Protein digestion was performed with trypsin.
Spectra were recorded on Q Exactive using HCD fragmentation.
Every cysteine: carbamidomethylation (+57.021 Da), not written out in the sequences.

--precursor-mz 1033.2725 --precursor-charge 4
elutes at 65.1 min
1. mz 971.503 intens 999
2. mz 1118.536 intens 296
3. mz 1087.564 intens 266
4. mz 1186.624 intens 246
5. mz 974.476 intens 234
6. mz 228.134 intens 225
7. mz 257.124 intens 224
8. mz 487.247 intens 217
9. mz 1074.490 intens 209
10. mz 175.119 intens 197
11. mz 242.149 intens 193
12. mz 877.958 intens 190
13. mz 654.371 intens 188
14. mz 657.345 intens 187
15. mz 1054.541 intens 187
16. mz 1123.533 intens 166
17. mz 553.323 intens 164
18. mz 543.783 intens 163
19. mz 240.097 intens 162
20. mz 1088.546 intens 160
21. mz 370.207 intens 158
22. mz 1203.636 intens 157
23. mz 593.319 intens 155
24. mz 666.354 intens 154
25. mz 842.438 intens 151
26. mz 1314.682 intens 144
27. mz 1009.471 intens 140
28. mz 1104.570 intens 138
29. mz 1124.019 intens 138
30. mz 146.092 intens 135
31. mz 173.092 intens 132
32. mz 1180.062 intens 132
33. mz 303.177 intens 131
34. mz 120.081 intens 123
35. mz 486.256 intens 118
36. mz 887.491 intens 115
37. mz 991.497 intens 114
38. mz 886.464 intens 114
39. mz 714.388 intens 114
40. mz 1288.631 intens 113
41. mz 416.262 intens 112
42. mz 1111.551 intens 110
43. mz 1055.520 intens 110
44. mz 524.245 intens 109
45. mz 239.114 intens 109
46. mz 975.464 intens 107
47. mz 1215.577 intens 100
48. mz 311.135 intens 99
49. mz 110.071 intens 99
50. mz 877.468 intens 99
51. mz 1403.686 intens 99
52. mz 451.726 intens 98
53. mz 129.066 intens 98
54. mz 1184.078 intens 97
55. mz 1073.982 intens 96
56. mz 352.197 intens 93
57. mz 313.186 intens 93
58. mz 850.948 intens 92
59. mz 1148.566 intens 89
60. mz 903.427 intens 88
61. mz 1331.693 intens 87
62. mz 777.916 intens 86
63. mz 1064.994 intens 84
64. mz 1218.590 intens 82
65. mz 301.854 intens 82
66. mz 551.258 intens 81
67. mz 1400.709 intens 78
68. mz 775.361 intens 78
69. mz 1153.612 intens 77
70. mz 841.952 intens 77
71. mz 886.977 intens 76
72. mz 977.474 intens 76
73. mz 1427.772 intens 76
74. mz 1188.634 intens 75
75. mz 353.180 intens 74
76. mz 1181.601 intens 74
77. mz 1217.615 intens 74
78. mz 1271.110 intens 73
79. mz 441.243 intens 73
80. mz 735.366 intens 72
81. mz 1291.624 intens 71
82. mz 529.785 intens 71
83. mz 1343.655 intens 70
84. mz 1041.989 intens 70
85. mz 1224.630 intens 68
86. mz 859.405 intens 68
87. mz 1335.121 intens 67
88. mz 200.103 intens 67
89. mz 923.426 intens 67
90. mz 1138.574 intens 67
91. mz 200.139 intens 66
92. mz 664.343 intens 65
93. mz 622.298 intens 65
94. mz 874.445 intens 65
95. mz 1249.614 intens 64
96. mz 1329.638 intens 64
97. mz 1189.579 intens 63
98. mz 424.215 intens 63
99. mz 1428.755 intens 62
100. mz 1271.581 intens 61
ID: QQIGDLHQAIVQLQQALVETAEANQDAVM(ox)PGYTHLQR - 99%
Modifications: oxidation on M29; Calculated mass: 4129.0651 Da; Precursor error: -1.0 ppm; Share of listed intensity explained: 78%; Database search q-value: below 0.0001
Fragment annotation:
- 175.12: y1
- 303.18: y2
- 416.26: y3
- 553.32: y4
- 654.37: y5
- 874.45: y7
- 971.50: y8
- 486.26: y8²⁺
- 1118.54: y9
- 1217.62: y10
- 1288.63: y11
- 1403.69: y12
- 923.43: y16²⁺
- 1009.47: y18²⁺
- 1073.98: y19²⁺
- 1123.53: y20²⁺
- 1180.06: y21²⁺
- 1215.58: y22²⁺
- 1343.66: y24²⁺
- 257.12: b2
- 370.21: b3
- 991.50: b9
- 1104.57: b10
- 1203.64: b11
- 1331.69: b12
- 666.35: b12²⁺
- 850.95: b15²⁺
- 886.46: b16²⁺
- 1054.54: y9-CH4SO
- 551.26: y9-NH3²⁺
- 1153.61: y10-CH4SO
- 977.47: y18-CH4SO²⁺
- 1041.99: y19-CH4SO²⁺
- 1064.99: y19-H2O²⁺
- 1271.11: y23-NH3²⁺
- 1335.12: y24-NH3²⁺
- 239.11: b2-H2O
- 240.10: b2-NH3
- 352.20: b3-H2O
- 353.18: b3-NH3
- 524.25: b5-H2O
- 775.36: b7-NH3
- 903.43: b8-NH3
- 451.73: b8-H2O²⁺
- 974.48: b9-NH3
- 487.25: b9-H2O²⁺
- 1087.56: b10-NH3
- 543.78: b10-H2O²⁺
- 1186.62: b11-NH3
- 593.32: b11-H2O²⁺
- 1314.68: b12-NH3
- 657.35: b12-H2O²⁺
- 1427.77: b13-NH3
- 714.39: b13-NH3²⁺
- 777.92: b14-H2O²⁺
- 841.95: b15-H2O²⁺
- 842.44: b15-NH3²⁺
- 877.47: b16-H2O²⁺
- 877.96: b16-NH3²⁺
- 173.09: internal TA
- 200.10: internal QA
- 200.14: internal VQ-CO
- 228.13: internal VQ
- 242.15: internal QI
- 313.19: internal QAI
- 441.24: internal LQQA
- 110.07: Imm-H
- 1074.49: y19²⁺+i